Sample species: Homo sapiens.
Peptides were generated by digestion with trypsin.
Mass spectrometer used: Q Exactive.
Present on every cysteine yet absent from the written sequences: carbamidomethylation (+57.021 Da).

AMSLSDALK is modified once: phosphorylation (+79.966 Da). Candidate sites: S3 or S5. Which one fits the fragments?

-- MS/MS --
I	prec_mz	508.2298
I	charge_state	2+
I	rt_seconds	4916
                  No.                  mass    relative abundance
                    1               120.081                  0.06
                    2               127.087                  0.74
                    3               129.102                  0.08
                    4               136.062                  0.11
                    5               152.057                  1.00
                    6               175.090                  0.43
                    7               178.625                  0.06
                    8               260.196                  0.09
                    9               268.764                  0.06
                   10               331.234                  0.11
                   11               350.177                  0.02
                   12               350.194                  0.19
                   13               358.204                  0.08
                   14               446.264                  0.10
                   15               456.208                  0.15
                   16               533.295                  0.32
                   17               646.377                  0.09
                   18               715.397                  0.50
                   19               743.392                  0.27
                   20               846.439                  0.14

Result: site S3, AMS(ph)LSDALK. The ions y5 at 533.295 and y6 at 646.377 fit S3 and not S5.

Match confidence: 99%
Annotated peaks: y1-H2O = 129.10 | a2 = 175.09 | y2 = 260.20 | y3 = 331.23 | y7-H3PO4++ = 358.20 | y4 = 446.26 | y5 = 533.30 | y6 = 646.38 | y7-H3PO4 = 715.40 | y8-H3PO4 = 846.44